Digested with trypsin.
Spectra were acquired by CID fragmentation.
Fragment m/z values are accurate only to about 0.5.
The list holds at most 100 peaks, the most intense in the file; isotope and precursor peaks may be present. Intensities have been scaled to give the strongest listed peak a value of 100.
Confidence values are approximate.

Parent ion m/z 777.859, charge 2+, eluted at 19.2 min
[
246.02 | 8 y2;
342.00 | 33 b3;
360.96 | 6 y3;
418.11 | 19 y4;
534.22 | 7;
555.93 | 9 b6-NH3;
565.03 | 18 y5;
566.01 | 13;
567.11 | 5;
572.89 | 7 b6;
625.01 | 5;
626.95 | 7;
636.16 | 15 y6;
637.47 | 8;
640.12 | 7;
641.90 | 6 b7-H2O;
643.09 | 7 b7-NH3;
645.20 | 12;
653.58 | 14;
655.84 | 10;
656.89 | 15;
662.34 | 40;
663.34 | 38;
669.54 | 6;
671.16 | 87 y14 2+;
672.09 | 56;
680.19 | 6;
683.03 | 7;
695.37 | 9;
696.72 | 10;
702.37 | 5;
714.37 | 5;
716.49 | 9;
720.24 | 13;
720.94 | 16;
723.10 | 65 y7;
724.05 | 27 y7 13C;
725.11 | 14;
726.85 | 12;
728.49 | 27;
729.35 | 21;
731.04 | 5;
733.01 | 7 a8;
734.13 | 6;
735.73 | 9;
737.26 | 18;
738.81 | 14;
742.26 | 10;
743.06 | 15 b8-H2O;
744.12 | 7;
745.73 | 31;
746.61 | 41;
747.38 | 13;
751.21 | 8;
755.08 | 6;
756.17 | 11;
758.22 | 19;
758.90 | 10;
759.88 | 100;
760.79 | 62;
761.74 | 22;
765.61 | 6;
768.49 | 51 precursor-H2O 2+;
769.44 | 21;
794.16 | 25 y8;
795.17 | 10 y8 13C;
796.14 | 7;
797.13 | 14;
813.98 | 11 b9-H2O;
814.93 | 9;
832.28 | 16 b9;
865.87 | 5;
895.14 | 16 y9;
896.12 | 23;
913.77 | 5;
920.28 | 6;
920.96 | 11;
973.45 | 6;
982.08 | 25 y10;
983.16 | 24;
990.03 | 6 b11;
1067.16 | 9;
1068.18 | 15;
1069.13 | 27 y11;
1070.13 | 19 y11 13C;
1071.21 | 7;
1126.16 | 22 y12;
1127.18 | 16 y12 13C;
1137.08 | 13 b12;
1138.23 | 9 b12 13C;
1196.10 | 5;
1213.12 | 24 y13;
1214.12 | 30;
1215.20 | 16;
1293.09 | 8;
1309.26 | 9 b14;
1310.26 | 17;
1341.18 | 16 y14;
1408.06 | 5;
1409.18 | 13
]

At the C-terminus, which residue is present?
Lysine, K.

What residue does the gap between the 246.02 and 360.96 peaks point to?
Peak-to-peak difference 114.94; matches aspartate (D), residue mass 115.03.

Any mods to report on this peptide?
Yes, this peptide has oxidation on M12.

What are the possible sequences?
NVQSGSSTASAM(+15.99)GDVK, probability 0.99

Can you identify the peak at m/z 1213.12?
Peak at m/z 1213.12, assigned y13: the last 13 residues (SGSSTASAMGDVK), charge 1+.

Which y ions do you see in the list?
y2, y3, y4, y5, y6, y7, y8, y9, y10, y11, y12, y13 and y14.

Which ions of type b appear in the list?
b3, b6, b9, b11, b12 and b14.

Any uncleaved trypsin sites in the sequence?
The peptide contains none.